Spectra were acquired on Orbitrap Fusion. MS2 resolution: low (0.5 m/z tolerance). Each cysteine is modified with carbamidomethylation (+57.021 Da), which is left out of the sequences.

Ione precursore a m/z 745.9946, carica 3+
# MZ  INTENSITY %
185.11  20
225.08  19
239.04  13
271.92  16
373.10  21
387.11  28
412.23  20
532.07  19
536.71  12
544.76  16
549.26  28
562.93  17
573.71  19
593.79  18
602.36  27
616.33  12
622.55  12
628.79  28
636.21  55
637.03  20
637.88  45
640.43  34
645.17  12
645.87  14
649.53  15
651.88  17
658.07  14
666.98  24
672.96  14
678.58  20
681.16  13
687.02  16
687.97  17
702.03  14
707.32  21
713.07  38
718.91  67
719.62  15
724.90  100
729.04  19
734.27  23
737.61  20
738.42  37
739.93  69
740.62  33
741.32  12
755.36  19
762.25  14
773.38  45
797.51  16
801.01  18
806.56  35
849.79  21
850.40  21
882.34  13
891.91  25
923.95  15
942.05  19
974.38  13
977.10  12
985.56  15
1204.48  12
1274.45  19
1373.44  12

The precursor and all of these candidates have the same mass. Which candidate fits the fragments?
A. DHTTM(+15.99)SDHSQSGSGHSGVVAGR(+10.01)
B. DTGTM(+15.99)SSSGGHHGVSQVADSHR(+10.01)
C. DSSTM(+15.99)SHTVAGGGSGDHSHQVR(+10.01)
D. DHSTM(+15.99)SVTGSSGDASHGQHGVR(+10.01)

Selected: C, DSSTM(+15.99)SHTVAGGGSGDHSHQVR(+10.01). Tally of matched b and y ions: 6 for A, 2 for B, 22 for C and 4 for D.

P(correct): 0.99
Annotation: 185.11 y1, 373.10 b4-H2O, 412.23 y3, 536.71 b11-H2O^2, 549.26 y4, 573.71 y11^2, 602.36 y12^2, 628.79 y13-H2O^2, 636.21 y5, 637.03 y5+i, 637.88 y13^2, 651.88 b20^3, 734.27 a7, 739.93 p-H2O^3, 755.36 y6-H2O, 762.25 b7, 773.38 y6, 797.51 y16-H2O^2, 801.01 b17^2, 806.56 y16^2, 849.79 y17^2, 974.38 y19^2, 977.10 b20^2, 1204.48 b13, 1274.45 y13